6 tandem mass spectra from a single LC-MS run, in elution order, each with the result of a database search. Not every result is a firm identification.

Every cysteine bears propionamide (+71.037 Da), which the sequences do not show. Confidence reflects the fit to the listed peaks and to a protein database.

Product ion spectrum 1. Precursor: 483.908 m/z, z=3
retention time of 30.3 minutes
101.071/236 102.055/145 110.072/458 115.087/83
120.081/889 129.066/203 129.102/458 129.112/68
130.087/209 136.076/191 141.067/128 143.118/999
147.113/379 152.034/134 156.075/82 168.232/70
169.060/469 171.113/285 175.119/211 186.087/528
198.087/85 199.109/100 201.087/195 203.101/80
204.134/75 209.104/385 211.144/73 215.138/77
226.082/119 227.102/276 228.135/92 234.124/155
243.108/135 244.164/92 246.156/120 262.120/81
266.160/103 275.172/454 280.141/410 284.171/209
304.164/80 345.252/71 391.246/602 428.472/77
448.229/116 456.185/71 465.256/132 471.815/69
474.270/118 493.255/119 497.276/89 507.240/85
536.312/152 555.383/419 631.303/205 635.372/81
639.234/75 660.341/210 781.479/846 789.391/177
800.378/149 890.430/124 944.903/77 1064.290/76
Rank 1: AVQNFTEYNVHK [0.98]
Peak assignments:
101.07  imm. Q
102.06  imm. E
110.07  imm. H
120.08  imm. F
129.10  y1-H2O
130.09  y1-NH3
136.08  imm. Y
143.12  a2
147.11  y1
171.11  b2
266.16  y2-H2O
284.17  y2
497.28  y4
631.30  y10-H2O(2+)
660.34  y5
789.39  y6
890.43  y7

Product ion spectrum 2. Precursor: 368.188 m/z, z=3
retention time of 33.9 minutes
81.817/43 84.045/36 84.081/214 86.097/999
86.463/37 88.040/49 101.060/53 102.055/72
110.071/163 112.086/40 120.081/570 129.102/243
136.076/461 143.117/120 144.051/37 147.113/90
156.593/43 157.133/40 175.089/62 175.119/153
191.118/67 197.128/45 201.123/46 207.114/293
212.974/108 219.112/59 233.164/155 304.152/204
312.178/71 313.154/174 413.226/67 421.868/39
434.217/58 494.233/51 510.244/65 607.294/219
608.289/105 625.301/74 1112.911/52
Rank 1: none found

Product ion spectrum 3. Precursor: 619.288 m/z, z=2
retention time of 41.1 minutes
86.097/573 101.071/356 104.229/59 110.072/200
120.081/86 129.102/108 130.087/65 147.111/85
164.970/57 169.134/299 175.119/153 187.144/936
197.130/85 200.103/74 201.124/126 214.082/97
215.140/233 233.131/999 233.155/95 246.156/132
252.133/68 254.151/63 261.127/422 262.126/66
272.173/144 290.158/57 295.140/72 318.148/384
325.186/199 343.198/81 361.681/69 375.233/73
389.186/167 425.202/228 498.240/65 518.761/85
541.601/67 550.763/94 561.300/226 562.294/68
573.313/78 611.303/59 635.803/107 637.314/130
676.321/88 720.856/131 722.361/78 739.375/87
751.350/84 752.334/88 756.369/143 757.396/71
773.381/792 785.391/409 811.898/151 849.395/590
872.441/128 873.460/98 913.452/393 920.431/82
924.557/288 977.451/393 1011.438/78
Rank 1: no peptide assigned

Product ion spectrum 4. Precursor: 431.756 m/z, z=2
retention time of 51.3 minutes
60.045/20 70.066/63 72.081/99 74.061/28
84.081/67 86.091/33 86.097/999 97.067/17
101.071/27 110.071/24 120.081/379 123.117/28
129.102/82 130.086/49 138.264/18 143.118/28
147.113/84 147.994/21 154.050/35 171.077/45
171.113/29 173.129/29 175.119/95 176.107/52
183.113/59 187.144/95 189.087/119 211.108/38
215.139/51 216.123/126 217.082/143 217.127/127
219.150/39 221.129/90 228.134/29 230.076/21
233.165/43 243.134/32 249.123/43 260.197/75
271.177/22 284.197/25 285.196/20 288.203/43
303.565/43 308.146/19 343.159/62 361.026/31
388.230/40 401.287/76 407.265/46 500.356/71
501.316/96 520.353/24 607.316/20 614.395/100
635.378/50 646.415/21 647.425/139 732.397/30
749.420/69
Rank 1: LNDLFLK [0.95]
Peak assignments:
84.08  imm. K-NH3
86.10  imm. L/I
120.08  imm. F
129.10  y1-H2O
130.09  y1-NH3
147.11  y1
211.11  b2-NH3
228.13  b2
230.08  internal-ND
260.20  y2
343.16  b3
407.27  y3
520.35  y4
635.38  y5
732.40  y6-NH3
749.42  y6

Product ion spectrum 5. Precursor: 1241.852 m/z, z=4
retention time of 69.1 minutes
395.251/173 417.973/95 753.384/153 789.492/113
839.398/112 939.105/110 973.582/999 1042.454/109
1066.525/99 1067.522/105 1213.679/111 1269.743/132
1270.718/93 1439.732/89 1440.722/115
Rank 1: not identified

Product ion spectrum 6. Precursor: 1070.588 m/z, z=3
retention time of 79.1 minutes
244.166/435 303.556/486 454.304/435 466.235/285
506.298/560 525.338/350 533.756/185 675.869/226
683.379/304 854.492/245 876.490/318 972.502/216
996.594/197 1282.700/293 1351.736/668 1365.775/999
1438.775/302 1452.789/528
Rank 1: unassigned

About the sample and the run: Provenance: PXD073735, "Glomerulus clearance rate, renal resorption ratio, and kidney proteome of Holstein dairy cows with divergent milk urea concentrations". Sample species: Bos taurus. The sample: strain: German Holstein; material: kidney cortex and medulla; medium: total mixed ration, 15% crude protein. Proteins were cut into peptides with trypsin. MS instrument: Q Exactive HF.